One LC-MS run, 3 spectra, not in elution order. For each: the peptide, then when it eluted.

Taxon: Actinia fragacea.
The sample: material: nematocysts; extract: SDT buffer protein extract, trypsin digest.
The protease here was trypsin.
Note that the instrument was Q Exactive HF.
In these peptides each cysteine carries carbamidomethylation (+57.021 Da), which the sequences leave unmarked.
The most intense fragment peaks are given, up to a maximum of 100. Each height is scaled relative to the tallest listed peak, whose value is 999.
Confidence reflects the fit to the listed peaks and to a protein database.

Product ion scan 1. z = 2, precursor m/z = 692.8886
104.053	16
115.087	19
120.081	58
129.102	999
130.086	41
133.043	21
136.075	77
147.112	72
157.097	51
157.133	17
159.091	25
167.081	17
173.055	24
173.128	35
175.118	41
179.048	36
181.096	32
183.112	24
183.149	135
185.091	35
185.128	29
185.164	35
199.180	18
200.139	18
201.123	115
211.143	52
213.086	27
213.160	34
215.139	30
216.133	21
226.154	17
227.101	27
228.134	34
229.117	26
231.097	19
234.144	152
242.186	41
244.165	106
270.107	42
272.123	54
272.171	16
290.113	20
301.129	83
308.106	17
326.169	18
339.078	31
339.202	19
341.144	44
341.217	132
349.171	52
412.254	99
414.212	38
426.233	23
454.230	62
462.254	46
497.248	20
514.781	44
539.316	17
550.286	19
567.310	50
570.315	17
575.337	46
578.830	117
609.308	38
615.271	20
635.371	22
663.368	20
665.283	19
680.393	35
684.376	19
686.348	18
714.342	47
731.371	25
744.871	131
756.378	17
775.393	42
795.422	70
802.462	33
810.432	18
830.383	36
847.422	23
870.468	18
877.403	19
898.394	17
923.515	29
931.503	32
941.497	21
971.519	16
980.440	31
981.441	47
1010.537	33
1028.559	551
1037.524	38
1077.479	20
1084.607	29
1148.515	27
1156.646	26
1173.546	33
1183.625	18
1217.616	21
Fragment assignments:
129.102  y1-H2O
130.086  y1-NH3
147.112  y1
201.123  a2
216.133  y2-H2O
229.117  b2
234.144  y2
339.202  b3-H2O
341.144  PEN internal
341.217  NIL internal
349.171  y3
454.230  PENI internal
462.254  y4
514.781  y9++
567.310  b10-H2O++
570.315  y10-NH3++
575.337  y5
578.830  y10++
635.371  y11++
680.393  PENILL internal
684.376  precursor-NH3++
802.462  y7
810.432  b7
923.515  b8
931.503  y8
1010.537  y9-H2O
1028.559  y9
1156.646  y10
Ranking:
#1 DLKPENILLDSK: 0.99
RT: 50.2 min

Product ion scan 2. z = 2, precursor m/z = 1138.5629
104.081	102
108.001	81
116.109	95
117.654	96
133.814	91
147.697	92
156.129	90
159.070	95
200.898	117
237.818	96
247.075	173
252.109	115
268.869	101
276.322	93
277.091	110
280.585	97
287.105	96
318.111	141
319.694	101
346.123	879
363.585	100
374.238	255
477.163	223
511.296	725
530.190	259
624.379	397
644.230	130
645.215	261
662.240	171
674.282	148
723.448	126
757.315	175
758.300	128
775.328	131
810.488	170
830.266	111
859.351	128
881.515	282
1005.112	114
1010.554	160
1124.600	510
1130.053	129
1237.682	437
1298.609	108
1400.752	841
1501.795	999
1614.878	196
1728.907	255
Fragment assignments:
247.075  DM internal
252.109  HN internal
318.111  DMA internal
346.123  b3
374.238  y3
477.163  b4
511.296  y4
530.190  b5-H2O
624.379  y5
644.230  b6-H2O
645.215  b6-NH3
662.240  b6
723.448  y6
757.315  b7-H2O
758.300  b7-NH3
775.328  b7
810.488  y7
859.351  b8-NH3
881.515  y8
1010.554  y9
1124.600  y10
1130.053  precursor-NH3++
1237.682  y11
1400.752  y12
1501.795  y13
1614.878  y14
1728.907  y15
Ranking:
#1 TEDMANLTYLNEASVIHNLK: 0.99
RT: 65.3 min

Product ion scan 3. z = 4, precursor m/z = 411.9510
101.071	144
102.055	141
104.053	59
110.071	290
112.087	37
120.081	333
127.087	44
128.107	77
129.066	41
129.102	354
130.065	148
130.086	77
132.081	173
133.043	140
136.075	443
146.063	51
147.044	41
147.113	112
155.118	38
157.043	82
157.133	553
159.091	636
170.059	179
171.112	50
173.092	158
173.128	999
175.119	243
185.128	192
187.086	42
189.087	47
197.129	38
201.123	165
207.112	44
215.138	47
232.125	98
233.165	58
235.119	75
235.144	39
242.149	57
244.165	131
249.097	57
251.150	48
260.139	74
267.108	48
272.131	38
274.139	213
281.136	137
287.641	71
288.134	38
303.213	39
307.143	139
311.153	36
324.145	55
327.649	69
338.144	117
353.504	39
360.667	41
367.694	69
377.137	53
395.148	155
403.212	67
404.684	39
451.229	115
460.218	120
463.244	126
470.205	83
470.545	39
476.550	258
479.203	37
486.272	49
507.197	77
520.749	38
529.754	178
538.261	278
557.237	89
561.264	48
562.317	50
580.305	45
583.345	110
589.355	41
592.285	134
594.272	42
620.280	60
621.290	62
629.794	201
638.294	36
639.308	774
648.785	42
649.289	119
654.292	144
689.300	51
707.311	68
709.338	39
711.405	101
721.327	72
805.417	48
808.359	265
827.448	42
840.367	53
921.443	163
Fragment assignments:
102.055  immonium E
110.071  immonium H
112.087  immonium R-NH3
133.043  immonium C(cam)
159.091  immonium W
173.128  a2
175.119  y1
201.123  b2
232.125  y3++
287.641  y4-H2O++
288.134  y4-NH3++
303.213  y2
338.144  AEH internal
353.504  y8+++
404.684  y6++
451.229  AEHL internal
463.244  y3
520.749  y8-H2O++
529.754  y8++
592.285  y4
594.272  y9++
629.794  y10++
721.327  y5
808.359  y6
921.443  y7
Ranking:
#1 TVWAEHLSEECKR: 0.99
RT: 25.9 min